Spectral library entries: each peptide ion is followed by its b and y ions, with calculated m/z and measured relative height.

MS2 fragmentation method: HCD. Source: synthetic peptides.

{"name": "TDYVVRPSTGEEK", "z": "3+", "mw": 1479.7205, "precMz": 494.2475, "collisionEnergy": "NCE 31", "data": [[632.830, 100, "y11++"], [147.113, 70, "y1"], [551.299, 57, "y10++"], [501.764, 50, "y9++"], [690.344, 45, "y12++"], [217.082, 39, "b2"], [276.155, 34, "y2"], [510.261, 16, "b9++"], [747.352, 15, "y7"], [563.267, 13, "y5"], [380.145, 6, "b3"], [452.230, 4, "y8++"], [650.299, 4, "y6"], [903.453, 4, "y8"], [1002.521, 3, "y9"], [603.293, 2, "b11++"], [479.214, 1, "b4"], [734.383, 1, "b6"]]}

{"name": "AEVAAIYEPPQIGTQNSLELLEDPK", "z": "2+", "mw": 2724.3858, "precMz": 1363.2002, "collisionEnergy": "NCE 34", "data": [[244.166, 100, "y2"], [442.230, 73, "b5"], [371.193, 45, "b4"], [300.155, 45, "b3"], [201.087, 27, "b2"], [939.994, 23, "y17++"], [555.314, 23, "b6"], [1443.733, 14, "y13"], [714.403, 14, "y6"], [1878.981, 13, "y17"], [843.446, 13, "y7"], [147.113, 11, "y1"], [718.377, 9, "b7"], [359.193, 8, "y3"], [722.370, 7, "y13++"], [1043.562, 7, "y9"], [488.235, 7, "y4"], [1157.605, 6, "y10"], [956.530, 6, "y8"], [1285.663, 5, "y11"], [1556.817, 4, "y14"], [601.319, 4, "y5"], [847.420, 4, "b8"]]}

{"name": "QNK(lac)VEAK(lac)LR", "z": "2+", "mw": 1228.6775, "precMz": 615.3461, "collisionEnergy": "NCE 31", "data": [[688.399, 100, "y5"], [787.467, 63, "y6"], [559.356, 39, "y4"], [175.119, 27, "y1"], [987.583, 25, "y7"], [243.109, 18, "b2"], [443.225, 15, "b3"], [488.319, 14, "y3"], [288.203, 14, "y2"], [1101.626, 5, "y8"], [494.295, 4, "y7++"], [542.293, 2, "b4"], [551.317, 1, "y8++"], [394.237, 1, "y6++"], [1055.573, 1, "b8"], [942.489, 1, "b7"], [280.182, 1, "y4++"]]}

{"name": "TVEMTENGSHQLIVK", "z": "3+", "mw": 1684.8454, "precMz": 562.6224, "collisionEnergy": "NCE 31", "data": [[201.123, 100, "b2"], [147.113, 62, "y1"], [246.181, 47, "y2"], [743.372, 43, "y13++"], [613.330, 35, "y11++"], [330.166, 29, "b3"], [995.563, 26, "y9"], [678.851, 24, "y12++"], [498.285, 16, "y9++"], [881.520, 16, "y8"], [359.265, 14, "y3"], [1225.654, 13, "y11"], [1124.606, 12, "y10"], [737.467, 12, "y6"], [472.349, 7, "y4"], [824.499, 7, "y7"], [600.408, 4, "y5"], [369.237, 3, "y6++"], [441.264, 3, "y8++"], [792.906, 1, "y14++"], [1485.737, 1, "y13"], [770.377, 1, "b14++"], [1356.694, 1, "y12"]]}

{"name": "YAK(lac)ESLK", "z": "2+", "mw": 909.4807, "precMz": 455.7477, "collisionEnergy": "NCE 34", "data": [[747.425, 100, "y6"], [676.388, 77, "y5"], [147.113, 38, "y1"], [347.229, 36, "y3"], [476.271, 30, "y4"], [235.108, 15, "b2"], [435.224, 12, "b3"], [260.197, 10, "y2"], [374.216, 4, "y6++"], [338.697, 2, "y5++"], [564.266, 1, "b4"]]}

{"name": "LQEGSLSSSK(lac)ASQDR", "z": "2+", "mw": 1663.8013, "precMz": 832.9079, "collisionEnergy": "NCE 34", "data": [[1037.486, 100, "y9"], [1423.666, 77, "y13"], [175.119, 74, "y1"], [950.454, 51, "y8"], [1294.623, 51, "y12"], [242.150, 50, "b2"], [1150.570, 35, "y10"], [863.422, 28, "y7"], [576.274, 24, "y5"], [505.237, 22, "y4"], [776.390, 22, "y6"], [1237.602, 18, "y11"], [371.193, 9, "b3"], [290.146, 8, "y2"], [418.204, 6, "y3"]]}

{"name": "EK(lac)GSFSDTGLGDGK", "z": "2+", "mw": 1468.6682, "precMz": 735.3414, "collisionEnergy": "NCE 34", "data": [[1140.517, 100, "y12"], [849.395, 71, "y9"], [376.183, 55, "y4"], [647.336, 52, "y7"], [996.463, 44, "y10"], [546.288, 38, "y6"], [204.134, 34, "y2"], [762.363, 32, "y8"], [330.166, 30, "b2"], [1083.495, 24, "y11"], [489.267, 20, "y5"], [319.161, 17, "y3"], [387.187, 11, "b3"], [147.113, 10, "y1"], [474.219, 6, "b4"], [621.288, 3, "b5"]]}

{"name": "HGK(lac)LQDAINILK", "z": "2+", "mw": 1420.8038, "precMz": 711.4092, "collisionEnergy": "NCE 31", "data": [[1049.537, 100, "b9"], [260.197, 84, "y2"], [147.113, 81, "y1"], [195.088, 78, "b2"], [822.410, 71, "b7"], [468.251, 54, "b8++"], [395.204, 49, "b3"], [411.709, 44, "b7++"], [935.495, 43, "b8"], [751.373, 37, "b6"], [1162.621, 35, "b10"], [487.324, 33, "y4"], [1284.752, 33, "y11"], [1027.615, 27, "y9"], [508.288, 27, "b4"], [581.814, 25, "b10++"], [373.281, 19, "y3"], [636.346, 18, "b5"], [671.445, 18, "y6"], [914.531, 18, "y8"], [525.272, 14, "b9++"], [786.472, 14, "y7"], [1275.706, 12, "b11"], [376.190, 12, "b6++"], [600.408, 12, "y5"], [1227.731, 11, "y10"], [642.880, 3, "y11++"], [514.311, 1, "y9++"]]}

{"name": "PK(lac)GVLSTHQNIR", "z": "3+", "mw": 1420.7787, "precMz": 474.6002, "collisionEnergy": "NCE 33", "data": [[530.305, 100, "y4"], [667.363, 60, "y5"], [855.443, 56, "y7"], [454.266, 51, "b4"], [334.185, 48, "y5++"], [175.119, 47, "y1"], [968.527, 38, "y8"], [402.246, 31, "y3"], [298.176, 26, "b2"], [768.411, 25, "y6"], [562.812, 23, "y10++"], [484.767, 23, "y8++"], [428.225, 19, "y7++"], [355.198, 19, "b3"], [567.350, 18, "b5"], [662.870, 16, "y11++"], [1124.617, 12, "y10"], [384.709, 11, "y6++"], [534.301, 9, "y9++"], [288.203, 8, "y2"], [567.799, 7, "b10++"], [510.777, 7, "b9++"]]}

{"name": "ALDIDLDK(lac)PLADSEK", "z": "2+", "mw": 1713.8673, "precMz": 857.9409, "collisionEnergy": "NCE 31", "data": [[300.155, 100, "b3"], [759.388, 84, "y7"], [185.128, 42, "b2"], [528.266, 42, "b5"], [1074.531, 31, "y9"], [1302.642, 30, "y11"], [959.504, 29, "y8"], [549.251, 24, "y5"], [478.214, 20, "y4"], [1187.615, 19, "y10"], [363.187, 17, "y3"], [147.113, 14, "y1"], [756.377, 9, "b7"], [1530.753, 7, "y13"], [662.336, 6, "y6"], [1053.546, 5, "b9"], [276.155, 4, "y2"], [1415.726, 3, "y12"], [594.311, 3, "y10++"], [708.367, 3, "y12++"], [480.256, 3, "y8++"], [676.851, 2, "b12++"], [956.494, 1, "b8"], [380.198, 1, "y7++"], [1237.667, 1, "b11"]]}

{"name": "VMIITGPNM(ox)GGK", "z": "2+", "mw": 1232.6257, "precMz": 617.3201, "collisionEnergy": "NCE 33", "data": [[147.113, 100, "y1"], [231.116, 92, "b2"], [777.356, 72, "y8"], [676.308, 49, "y7"], [890.440, 46, "y9"], [344.200, 35, "b3"], [826.449, 28, "b8"], [1003.524, 25, "y10"], [619.287, 14, "y6"]]}

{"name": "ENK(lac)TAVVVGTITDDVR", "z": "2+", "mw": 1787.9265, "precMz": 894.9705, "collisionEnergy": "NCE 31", "data": [[876.442, 100, "y8"], [1074.579, 84, "y10"], [975.511, 83, "y9"], [274.187, 60, "y2"], [1173.647, 54, "y11"], [444.209, 38, "b3"], [1244.684, 38, "y12"], [1345.732, 31, "y13"], [175.119, 21, "y1"], [616.294, 14, "b5"], [715.362, 14, "b6"], [819.421, 12, "y7"], [389.214, 11, "y3"], [605.289, 11, "y5"], [718.373, 10, "y6"], [814.430, 9, "b7"], [545.257, 6, "b4"], [244.093, 4, "b2"], [913.499, 3, "b8"], [830.449, 2, "y15++"], [643.354, 2, "b12++"], [970.520, 1, "b9"], [536.288, 1, "b10++"], [587.327, 1, "y11++"], [1545.848, 1, "y14"], [1285.700, 1, "b12"]]}

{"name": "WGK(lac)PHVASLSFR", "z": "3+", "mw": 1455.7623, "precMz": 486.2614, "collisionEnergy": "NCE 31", "data": [[507.280, 100, "y9++"], [680.373, 97, "y6"], [175.119, 62, "y1"], [635.849, 59, "y11++"], [609.336, 58, "y5"], [779.441, 54, "y7"], [607.338, 25, "y10++"], [1013.553, 23, "y9"], [409.219, 22, "y3"], [244.108, 15, "b2"], [678.336, 15, "b5"], [458.754, 14, "y8++"], [522.303, 14, "y4"], [916.500, 14, "y8"], [322.187, 9, "y2"], [777.404, 7, "b6"], [271.142, 5, "b4++"], [339.672, 4, "b5++"], [161.597, 3, "y2++"], [444.224, 1, "b3"], [1048.557, 1, "b9"]]}